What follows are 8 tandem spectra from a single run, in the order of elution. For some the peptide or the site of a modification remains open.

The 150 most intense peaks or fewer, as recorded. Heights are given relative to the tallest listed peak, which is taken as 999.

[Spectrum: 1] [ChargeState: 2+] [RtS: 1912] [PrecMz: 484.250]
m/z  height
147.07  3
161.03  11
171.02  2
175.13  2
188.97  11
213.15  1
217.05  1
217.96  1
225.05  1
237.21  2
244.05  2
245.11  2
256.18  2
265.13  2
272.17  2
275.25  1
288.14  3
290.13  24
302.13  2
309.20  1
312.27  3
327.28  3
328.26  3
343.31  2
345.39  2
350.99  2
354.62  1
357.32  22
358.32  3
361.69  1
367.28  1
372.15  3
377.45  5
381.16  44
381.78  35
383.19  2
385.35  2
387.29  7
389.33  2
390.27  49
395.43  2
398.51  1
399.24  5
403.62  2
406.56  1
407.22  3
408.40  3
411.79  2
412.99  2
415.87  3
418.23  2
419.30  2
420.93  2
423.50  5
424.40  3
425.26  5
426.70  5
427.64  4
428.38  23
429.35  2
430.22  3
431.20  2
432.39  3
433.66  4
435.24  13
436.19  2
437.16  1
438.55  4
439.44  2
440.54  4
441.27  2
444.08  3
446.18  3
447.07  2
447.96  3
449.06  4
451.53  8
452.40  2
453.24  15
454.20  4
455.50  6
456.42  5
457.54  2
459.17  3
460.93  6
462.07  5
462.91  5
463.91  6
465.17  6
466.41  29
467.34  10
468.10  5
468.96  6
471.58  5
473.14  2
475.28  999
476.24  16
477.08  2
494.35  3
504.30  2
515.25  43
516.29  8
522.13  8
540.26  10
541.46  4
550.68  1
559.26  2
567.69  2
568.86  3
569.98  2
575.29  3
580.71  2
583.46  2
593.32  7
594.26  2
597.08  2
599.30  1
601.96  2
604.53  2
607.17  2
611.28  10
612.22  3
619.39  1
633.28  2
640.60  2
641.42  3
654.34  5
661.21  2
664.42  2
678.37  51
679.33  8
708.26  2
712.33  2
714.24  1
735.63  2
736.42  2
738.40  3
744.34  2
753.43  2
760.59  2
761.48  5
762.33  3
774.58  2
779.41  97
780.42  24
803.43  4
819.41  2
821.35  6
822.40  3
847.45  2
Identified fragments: 475.28 prec-H2O²⁺; 779.41 y7; 678.37 y6; 390.27 y7²⁺; 381.16 y7-H2O²⁺; 515.25 y5; 780.42 y7 iso1; 290.13 b3; 428.38 y4; 357.32 y3; 516.29 y5 iso1; 679.33 y6 iso1; 358.32 y3 iso1; 429.35 y4 iso1
Shortlist:
1. GMTYSAPLK (confident)
Theoretical neutral mass: 966.4845 Da
Backbone bonds with an ion: 5 of 8
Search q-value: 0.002
Precursor neutral mass: 966.485 Da

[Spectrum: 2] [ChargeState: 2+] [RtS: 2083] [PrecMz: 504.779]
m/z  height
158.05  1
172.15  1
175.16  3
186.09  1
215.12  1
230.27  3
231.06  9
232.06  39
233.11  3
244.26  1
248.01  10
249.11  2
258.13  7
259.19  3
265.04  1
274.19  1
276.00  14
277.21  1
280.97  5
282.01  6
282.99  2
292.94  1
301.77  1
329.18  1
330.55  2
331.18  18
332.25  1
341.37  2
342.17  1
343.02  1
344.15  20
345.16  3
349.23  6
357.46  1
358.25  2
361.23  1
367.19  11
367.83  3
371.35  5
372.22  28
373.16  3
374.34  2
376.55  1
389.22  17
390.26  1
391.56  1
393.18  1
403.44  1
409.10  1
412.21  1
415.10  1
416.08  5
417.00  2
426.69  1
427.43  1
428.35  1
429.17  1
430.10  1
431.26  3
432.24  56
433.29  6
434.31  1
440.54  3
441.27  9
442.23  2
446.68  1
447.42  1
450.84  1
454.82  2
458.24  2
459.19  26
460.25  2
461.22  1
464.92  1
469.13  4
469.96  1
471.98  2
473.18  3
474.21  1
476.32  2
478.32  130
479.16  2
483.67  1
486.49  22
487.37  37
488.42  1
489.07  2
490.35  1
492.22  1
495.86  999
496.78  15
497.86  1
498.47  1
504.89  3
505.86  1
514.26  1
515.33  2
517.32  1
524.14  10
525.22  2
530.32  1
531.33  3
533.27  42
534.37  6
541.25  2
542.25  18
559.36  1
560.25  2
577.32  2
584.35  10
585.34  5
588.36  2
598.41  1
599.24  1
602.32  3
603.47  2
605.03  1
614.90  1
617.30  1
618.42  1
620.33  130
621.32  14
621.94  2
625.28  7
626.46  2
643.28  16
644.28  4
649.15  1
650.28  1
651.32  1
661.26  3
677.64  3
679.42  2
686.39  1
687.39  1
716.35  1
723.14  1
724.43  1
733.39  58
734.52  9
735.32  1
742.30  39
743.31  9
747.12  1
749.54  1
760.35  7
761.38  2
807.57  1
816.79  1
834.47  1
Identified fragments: 495.86 prec-H2O²⁺; 620.33 y6; 733.39 y7; 432.24 y4; 533.27 y5; 232.06 y2; 372.22 b3-NH3; 459.19 b4-NH3; 621.32 y6 iso1; 734.52 y7 iso1; 433.29 y4 iso1; 534.37 y5 iso1; 373.16 b3-NH3 iso1; 460.25 b4-NH3 iso1
Shortlist:
1. QFISTTVGR (confident)
Theoretical neutral mass: 1007.5400 Da
Backbone bonds with an ion: 5 of 8
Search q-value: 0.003
Precursor neutral mass: 1007.543 Da

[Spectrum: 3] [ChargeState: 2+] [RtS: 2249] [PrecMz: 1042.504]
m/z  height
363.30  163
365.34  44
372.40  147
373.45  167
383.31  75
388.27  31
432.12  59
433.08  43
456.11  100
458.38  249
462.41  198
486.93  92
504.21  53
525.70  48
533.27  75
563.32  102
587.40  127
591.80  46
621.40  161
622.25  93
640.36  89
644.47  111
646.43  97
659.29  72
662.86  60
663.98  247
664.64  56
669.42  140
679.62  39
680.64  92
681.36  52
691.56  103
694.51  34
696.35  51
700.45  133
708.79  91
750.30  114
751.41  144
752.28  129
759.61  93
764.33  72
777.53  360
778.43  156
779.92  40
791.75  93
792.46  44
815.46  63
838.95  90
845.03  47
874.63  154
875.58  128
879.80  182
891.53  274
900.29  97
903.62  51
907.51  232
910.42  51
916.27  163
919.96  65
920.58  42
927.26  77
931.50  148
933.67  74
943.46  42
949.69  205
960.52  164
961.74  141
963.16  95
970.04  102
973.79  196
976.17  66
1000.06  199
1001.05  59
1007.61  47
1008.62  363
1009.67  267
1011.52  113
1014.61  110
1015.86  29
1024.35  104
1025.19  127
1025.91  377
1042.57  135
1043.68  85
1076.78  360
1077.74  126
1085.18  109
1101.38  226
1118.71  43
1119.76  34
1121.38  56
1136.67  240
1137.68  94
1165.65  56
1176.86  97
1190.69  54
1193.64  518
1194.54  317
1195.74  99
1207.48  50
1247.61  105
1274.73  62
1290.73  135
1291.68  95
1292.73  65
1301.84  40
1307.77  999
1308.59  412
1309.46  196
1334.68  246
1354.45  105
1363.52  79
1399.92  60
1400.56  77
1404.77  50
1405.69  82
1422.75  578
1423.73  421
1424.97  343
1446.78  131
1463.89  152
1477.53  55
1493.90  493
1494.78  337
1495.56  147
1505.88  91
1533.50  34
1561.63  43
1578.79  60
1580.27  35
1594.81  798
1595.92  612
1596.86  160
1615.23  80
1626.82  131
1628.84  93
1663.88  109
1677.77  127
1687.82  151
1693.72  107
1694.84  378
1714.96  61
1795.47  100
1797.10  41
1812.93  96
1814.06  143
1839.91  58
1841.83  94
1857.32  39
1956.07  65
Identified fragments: 1307.77 y11; 1594.81 y14; 1595.92 y14 iso1; 1422.75 y12; 1193.64 y10; 1493.90 y13; 1423.73 y12 iso1; 1308.59 y11 iso1; 1008.62 y8; 777.53 b7; 1076.78 b10; 1494.78 y13 iso1; 1194.54 y10 iso1; 891.53 b8; 1009.67 y8 iso1; 458.38 y4; 1334.68 b12; 1136.67 y9; 462.41 a4; 363.30 a3; 621.40 y5; 778.43 b7 iso1; 874.63 b8-NH3; 1463.89 b13; 931.50 b9-NH3; 1446.78 b13-NH3; 1626.82 b14; 1077.74 b10 iso1; 644.47 b6-H2O; 1812.93 b16; 1137.68 y9 iso1; 759.61 b7-H2O; 1405.69 y12-NH3; 1956.07 y17; 1839.91 y16-NH3; 1404.77 y12-H2O; 1118.71 y9-H2O; 1119.76 y9-H2O iso1
Shortlist:
1. KVYVTADNGQEEEYSVPR (confident)
Theoretical neutral mass: 2082.9858 Da
Backbone bonds with an ion: 12 of 17
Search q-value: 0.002
Precursor neutral mass: 2082.993 Da

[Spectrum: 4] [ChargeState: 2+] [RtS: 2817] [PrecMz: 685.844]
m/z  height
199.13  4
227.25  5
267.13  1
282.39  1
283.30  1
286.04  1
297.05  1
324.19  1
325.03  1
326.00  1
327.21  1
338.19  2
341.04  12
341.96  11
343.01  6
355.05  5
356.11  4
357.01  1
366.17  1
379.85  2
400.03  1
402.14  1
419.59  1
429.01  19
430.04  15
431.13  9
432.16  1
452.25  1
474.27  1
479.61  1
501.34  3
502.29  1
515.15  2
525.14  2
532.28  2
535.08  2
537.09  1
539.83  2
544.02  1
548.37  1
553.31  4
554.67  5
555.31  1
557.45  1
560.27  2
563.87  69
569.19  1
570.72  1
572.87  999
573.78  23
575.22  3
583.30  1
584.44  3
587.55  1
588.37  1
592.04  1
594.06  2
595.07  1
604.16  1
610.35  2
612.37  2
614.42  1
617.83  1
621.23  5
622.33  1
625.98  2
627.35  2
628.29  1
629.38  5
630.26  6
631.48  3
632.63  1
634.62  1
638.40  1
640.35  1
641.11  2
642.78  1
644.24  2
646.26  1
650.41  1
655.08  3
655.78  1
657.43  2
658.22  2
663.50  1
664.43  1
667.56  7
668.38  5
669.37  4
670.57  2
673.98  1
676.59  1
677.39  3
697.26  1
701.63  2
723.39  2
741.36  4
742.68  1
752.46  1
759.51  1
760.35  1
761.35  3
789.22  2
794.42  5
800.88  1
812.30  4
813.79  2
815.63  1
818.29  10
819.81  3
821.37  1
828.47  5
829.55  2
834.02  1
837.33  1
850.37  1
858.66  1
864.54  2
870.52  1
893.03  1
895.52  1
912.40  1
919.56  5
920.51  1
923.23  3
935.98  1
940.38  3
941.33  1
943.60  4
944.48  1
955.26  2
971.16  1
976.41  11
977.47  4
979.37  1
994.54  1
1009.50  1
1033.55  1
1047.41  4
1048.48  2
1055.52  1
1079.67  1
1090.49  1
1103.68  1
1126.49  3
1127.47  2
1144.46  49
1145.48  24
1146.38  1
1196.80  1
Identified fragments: 572.87 y10²⁺; 563.87 y10-H2O²⁺; 1144.46 y10; 1145.48 y10 iso1
Shortlist:
1. LIPAGTGMEYYR (tentative)
Precursor neutral mass: 1369.673 Da

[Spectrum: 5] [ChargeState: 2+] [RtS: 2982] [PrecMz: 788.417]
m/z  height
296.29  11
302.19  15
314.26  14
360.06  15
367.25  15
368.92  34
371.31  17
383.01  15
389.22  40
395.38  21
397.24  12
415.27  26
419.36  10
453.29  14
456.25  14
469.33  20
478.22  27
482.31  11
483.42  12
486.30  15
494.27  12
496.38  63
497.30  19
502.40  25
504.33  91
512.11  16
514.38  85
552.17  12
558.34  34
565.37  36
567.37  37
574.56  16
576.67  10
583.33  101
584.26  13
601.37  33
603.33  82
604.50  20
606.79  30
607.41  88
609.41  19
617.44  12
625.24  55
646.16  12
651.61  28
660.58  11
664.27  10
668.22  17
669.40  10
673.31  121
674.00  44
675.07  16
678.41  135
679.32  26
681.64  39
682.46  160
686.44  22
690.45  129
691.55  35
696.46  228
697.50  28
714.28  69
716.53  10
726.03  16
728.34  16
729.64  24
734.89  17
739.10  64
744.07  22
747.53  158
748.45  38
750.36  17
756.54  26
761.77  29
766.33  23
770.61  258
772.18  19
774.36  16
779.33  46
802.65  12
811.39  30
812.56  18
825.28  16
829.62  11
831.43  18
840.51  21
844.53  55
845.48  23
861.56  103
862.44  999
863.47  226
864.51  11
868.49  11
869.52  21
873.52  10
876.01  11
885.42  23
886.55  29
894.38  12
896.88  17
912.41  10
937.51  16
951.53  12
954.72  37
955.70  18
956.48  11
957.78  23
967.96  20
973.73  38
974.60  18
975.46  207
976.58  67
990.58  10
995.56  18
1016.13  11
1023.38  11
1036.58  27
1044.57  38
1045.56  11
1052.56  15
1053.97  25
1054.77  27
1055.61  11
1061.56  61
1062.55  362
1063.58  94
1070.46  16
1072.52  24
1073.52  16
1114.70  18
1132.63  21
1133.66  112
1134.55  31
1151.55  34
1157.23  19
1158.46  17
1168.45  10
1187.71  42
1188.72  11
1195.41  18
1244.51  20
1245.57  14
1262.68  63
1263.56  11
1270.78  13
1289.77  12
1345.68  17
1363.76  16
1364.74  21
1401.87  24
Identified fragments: none made
Shortlist: no confident match
Precursor neutral mass: 1574.819 Da

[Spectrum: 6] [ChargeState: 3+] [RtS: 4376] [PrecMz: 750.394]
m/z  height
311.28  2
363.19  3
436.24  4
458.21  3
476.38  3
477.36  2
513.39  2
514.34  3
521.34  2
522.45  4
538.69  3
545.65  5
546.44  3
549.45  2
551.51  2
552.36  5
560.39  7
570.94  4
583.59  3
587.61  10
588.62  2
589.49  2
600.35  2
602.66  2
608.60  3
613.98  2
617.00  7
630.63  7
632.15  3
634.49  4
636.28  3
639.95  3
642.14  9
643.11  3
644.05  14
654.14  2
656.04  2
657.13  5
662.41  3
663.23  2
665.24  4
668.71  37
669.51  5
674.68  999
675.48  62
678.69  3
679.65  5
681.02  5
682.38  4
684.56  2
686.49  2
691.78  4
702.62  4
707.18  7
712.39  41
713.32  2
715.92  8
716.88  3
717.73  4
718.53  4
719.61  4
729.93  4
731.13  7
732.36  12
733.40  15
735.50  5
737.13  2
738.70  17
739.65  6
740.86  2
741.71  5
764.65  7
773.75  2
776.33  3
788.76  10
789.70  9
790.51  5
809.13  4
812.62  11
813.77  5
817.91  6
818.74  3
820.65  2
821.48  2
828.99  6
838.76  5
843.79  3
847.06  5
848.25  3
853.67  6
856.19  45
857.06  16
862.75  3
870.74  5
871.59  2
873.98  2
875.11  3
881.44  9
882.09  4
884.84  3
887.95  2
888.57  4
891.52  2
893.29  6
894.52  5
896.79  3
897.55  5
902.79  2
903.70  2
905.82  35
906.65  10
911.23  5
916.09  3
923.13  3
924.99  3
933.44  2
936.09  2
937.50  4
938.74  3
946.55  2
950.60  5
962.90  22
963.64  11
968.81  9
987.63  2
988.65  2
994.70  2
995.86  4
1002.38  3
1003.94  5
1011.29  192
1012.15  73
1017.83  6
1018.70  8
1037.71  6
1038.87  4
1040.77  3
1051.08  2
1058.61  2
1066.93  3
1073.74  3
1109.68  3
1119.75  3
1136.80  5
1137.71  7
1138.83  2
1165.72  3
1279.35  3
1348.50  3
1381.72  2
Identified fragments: 674.68 y6 or b12²⁺; 1011.29 y18²⁺; 856.19 y15²⁺; 712.39 y19³⁺; 668.71 y18-H2O³⁺; 905.82 y16²⁺; 962.90 y17²⁺
Shortlist:
1. DIPNVSEHALRDLDESGIIR (fairly confident)
Theoretical neutral mass: 2248.1448 Da
Backbone bonds with an ion: 5 of 19
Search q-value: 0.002
Precursor neutral mass: 2248.160 Da

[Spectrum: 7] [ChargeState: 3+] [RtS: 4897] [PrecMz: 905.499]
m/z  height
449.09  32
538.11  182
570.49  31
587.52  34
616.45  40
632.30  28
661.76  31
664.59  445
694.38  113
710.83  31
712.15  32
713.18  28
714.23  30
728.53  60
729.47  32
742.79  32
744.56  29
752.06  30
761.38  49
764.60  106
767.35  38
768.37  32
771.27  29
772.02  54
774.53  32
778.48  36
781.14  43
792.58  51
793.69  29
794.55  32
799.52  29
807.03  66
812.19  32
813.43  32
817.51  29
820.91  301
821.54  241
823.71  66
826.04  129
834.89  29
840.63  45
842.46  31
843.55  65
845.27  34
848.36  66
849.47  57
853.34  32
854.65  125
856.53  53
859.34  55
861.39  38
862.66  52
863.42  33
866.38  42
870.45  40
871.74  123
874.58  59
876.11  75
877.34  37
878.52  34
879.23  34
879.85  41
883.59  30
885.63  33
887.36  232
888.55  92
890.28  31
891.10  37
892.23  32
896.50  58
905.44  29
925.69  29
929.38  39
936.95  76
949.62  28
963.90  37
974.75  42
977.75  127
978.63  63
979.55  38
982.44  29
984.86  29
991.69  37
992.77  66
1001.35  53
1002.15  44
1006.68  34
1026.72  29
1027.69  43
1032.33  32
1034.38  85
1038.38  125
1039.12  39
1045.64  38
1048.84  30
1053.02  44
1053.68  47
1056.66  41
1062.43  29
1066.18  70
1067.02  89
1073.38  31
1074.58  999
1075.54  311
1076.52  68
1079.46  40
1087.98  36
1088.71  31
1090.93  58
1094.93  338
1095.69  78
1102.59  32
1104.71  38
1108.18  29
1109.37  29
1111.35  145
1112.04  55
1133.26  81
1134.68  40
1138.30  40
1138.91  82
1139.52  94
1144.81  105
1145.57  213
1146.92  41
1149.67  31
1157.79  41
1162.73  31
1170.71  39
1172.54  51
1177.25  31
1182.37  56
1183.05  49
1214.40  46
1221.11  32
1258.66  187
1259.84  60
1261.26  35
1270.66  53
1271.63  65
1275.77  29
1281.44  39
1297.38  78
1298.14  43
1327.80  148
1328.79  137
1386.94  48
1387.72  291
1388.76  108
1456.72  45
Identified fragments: 1074.58 y9 or b10; 664.59 y12²⁺; 820.91 y15²⁺ or b16²⁺; 1387.72 b13; 1145.57 b11; 1258.66 b12; 538.11 b10²⁺ or y9²⁺; 1327.80 y12; 1328.79 y12 iso1; 977.75 b19²⁺; 694.38 b13²⁺; 1388.76 b13 iso1; 1259.84 b12 iso1; 874.58 b8; 761.38 y6; 817.51 b7
Shortlist:
1. IYEAIVKGEAAIEPGVPESFNVLIR (confident)
Theoretical neutral mass: 2713.4691 Da
Backbone bonds with an ion: 6 of 24
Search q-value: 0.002
Precursor neutral mass: 2713.475 Da

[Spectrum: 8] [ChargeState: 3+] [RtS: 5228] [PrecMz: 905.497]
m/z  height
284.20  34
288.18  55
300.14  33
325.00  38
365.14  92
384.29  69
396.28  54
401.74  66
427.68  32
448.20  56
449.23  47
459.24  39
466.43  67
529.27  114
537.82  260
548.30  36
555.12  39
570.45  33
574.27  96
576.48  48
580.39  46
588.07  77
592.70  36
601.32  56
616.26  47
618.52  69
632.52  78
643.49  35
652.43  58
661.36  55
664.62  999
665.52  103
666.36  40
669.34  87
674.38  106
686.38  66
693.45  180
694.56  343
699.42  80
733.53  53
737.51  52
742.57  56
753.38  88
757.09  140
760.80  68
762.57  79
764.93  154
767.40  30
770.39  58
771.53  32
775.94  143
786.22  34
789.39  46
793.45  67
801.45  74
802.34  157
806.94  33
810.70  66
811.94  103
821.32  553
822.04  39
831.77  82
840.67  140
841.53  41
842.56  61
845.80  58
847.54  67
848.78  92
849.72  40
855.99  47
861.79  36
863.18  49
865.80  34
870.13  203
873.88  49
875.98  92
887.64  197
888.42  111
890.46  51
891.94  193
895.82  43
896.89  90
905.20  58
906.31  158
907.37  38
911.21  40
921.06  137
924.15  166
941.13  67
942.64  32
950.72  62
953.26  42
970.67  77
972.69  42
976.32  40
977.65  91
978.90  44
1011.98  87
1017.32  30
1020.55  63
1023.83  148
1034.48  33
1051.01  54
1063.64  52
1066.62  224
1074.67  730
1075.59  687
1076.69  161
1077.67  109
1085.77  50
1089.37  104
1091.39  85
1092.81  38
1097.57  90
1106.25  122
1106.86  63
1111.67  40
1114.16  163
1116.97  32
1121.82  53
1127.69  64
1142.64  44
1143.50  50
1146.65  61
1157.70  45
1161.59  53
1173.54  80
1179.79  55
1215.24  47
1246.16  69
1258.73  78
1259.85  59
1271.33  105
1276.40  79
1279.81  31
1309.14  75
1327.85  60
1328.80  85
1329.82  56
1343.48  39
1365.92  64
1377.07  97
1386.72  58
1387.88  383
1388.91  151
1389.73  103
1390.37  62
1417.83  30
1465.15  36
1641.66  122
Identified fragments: 664.62 y12²⁺; 1074.67 y9 or b10; 821.32 y15²⁺ or b16²⁺; 1387.88 b13; 694.56 b13²⁺; 537.82 b10²⁺ or y9²⁺; 1388.91 b13 iso1; 921.06 y17²⁺; 811.94 b16-H2O²⁺ or y15-H2O²⁺; 848.78 y7; 977.65 y8; 1173.54 y10; 1258.73 b12; 1127.69 b11-H2O; 1327.85 y12; 1259.85 b12 iso1; 288.18 y2; 849.72 y7 iso1
Shortlist:
1. IYEAIVKGEAAIEPGVPESFNVLIR (leaning)
Precursor neutral mass: 2713.469 Da

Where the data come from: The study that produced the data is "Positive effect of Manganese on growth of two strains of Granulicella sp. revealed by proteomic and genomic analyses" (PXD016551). The sample under study is from Granulicella sp. Experimental condition: strain: 5B5; genome: CP046444; material: cells (cytosolic protein extract); time: day 4 of growth; medium: PSYL5 medium. Digestion protease: trypsin. Which instrument and fragmentation? LTQ Orbitrap Velos and CID. Fragment m/z values are accurate only to about 0.5.